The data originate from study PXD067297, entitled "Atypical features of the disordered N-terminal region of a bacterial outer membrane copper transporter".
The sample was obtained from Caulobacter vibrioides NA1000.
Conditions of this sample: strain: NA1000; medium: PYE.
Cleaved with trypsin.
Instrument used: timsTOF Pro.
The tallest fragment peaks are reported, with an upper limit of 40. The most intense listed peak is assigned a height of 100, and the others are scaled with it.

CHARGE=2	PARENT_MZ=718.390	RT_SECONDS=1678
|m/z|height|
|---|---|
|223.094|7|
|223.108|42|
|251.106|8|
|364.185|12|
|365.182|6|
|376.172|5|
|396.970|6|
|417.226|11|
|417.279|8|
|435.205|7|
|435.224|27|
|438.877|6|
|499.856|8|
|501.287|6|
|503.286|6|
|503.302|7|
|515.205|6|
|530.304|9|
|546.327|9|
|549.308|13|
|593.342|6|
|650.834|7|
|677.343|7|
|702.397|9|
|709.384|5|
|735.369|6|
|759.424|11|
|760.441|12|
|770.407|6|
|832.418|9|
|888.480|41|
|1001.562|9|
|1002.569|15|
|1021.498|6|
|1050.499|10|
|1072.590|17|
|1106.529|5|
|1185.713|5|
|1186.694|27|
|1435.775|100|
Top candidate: SYLALEGGVEAAKK
Posterior probability: 99%
Intensity explained: 61%; Backbone bonds with an ion: 7 of 13; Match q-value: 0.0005; Protein: Autotransporter protein (CCNA_00290, A0A0H3C5K7); Position in protein: 1058-1071; Observed mass: 1434.765 Da; Order not fixed by the main ion series: S1-Y2, G7-V9, A11-K14
Matched peaks: a2 = 223.108 | b2 = 251.106 | b3 = 364.185 | y4 = 417.279 | b4 = 435.224 | y10^2+ = 501.287 | b5-H2O = 530.304 | y5 = 546.327 | y12^2+ = 593.342 | b6 = 677.343 | precursor-H2O^2+ = 709.384 | y8 = 759.424 | y9 = 888.480 | y10 = 1001.562 | y11 = 1072.590 | precursor = 1435.775